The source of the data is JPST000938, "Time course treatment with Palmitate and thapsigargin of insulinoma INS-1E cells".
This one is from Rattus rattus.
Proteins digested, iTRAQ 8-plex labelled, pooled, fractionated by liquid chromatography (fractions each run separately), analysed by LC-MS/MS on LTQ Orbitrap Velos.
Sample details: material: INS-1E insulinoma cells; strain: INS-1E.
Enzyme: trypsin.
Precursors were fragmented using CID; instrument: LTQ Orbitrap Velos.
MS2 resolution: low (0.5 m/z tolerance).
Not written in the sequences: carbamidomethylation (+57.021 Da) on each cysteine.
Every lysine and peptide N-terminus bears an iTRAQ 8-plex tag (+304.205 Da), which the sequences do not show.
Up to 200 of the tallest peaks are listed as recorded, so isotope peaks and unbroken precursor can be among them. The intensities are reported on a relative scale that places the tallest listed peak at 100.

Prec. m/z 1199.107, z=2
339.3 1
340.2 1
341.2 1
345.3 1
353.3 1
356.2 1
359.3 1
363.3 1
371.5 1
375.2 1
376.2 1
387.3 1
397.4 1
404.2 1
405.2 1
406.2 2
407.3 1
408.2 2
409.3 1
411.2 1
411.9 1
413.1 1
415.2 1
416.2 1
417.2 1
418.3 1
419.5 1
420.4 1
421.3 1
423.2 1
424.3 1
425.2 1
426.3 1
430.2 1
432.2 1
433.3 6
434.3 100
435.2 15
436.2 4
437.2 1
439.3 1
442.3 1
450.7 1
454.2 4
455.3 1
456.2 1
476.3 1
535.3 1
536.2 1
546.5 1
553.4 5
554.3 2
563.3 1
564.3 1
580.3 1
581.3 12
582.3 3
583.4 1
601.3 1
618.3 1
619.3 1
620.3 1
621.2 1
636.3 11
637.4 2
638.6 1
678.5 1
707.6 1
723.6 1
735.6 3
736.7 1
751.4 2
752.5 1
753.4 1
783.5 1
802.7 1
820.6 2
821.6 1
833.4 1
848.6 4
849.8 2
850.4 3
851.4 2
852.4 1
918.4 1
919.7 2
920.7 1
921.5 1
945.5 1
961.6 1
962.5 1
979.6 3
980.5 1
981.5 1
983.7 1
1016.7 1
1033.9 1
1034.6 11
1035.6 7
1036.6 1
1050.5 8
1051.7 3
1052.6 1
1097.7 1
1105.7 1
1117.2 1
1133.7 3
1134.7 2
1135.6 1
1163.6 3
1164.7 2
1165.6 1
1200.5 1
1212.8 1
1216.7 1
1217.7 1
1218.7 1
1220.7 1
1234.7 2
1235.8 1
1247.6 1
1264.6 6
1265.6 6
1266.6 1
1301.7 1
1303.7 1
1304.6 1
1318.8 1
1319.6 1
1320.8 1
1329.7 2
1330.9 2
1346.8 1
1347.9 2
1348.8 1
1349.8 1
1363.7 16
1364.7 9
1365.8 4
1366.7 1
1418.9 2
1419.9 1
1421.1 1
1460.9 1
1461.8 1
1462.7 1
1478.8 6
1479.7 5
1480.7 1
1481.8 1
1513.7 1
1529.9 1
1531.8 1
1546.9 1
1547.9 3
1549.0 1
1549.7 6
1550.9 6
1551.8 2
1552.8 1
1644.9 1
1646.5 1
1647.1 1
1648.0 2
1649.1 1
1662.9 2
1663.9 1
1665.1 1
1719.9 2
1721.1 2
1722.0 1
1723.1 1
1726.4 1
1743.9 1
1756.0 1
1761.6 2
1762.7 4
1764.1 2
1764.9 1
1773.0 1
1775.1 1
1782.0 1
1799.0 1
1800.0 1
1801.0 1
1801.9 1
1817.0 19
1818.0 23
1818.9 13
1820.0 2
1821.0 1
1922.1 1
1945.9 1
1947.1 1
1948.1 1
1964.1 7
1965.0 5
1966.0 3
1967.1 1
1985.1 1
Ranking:
1) EFPGLADVTIAEVDCTAER: 90%
PTMs: only the fixed ones | Matched intensity: 69% | Bond coverage: 13 of 18 | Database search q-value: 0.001
Interpreted peaks:
a(1): 406.2
b(1): 434.3
b(1) M+1: 435.2
a(2): 553.4
b(2): 581.3
y(5): 636.3
y(5) M+1: 637.4
b(4): 735.6
b(4) M+1: 736.7
y(6): 751.4
y(6) M+1: 752.5
b(5): 848.6
y(7): 850.4
y(7) M+1: 851.4
b(6): 919.7
b(6) M+1: 920.7
y(8): 979.6
y(8) M+1: 980.5
b(7): 1034.6
b(7) M+1: 1035.6
y(9): 1050.5
y(9) M+1: 1051.7
b(8): 1133.7
b(8) M+1: 1134.7
y(10): 1163.6
y(10) M+1: 1164.7
y(11): 1264.6
y(11) M+1: 1265.6
b(10): 1347.9
b(10) M+1: 1348.8
y(12): 1363.7
y(12) M+1: 1364.7
b(11): 1418.9
b(11) M+1: 1419.9
y(13): 1478.8
y(13) M+1: 1479.7
b(12): 1547.9
b(12) M+1: 1549.0
y(14): 1549.7
y(14) M+1: 1550.9
y(17): 1817.0
y(17) M+1: 1818.0
y(18): 1964.1
y(18) M+1: 1965.0